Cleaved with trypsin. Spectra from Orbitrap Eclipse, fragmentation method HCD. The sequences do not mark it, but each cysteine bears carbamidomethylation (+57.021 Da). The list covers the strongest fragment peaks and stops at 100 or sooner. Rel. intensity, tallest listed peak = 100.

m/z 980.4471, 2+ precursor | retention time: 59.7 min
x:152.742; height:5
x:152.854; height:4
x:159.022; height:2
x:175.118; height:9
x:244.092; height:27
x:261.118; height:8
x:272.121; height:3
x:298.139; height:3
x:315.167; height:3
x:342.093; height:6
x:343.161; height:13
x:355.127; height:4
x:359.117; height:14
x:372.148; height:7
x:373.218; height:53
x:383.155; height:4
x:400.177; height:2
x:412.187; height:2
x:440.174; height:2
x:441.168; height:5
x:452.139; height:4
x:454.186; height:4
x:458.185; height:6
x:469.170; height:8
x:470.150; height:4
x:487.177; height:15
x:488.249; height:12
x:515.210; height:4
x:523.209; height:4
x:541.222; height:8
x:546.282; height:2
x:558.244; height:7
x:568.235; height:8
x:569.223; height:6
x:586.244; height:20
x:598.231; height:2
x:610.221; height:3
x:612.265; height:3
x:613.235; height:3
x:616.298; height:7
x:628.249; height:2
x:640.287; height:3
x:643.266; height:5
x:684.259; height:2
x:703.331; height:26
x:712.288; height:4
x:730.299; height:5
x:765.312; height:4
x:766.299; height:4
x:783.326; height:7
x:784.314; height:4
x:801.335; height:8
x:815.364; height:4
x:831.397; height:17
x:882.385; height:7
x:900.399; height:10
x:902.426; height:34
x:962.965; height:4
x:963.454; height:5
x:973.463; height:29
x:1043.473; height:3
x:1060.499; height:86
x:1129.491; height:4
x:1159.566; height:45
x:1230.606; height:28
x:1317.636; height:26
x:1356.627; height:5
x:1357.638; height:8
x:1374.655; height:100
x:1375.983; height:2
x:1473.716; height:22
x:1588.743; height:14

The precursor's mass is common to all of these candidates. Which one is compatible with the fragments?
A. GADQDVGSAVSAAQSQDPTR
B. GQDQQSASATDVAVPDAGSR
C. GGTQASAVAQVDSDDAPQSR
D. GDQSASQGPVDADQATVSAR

(A)

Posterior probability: 99%
Marked peaks: y1 (175.118), y3 (373.218), y4 (488.249), y5 (616.298), y6 (703.331), y7 (831.397), y8 (902.426), y9 (973.463), y10 (1060.499), y11 (1159.566), y12 (1230.606), y13 (1317.636), y14 (1374.655), y15 (1473.716), y16 (1588.743), b3 (244.092), b4 (372.148), b5 (487.177), b6 (586.244), b7 (643.266), b8 (730.299), b9 (801.335), b10 (900.399), b13 (1129.491), y10-NH3 (1043.473), y14-H2O (1356.627), y14-NH3 (1357.638), b4-NH3 (355.127), b5-H2O (469.170), b5-NH3 (470.150), b6-H2O (568.235), b6-NH3 (569.223), b8-H2O (712.288), b9-H2O (783.326), b9-NH3 (784.314), b10-H2O (882.385), internal DVG (272.121), internal VGSA (315.167), internal QDV (343.161), internal DQD (359.117), internal DQDV (458.185)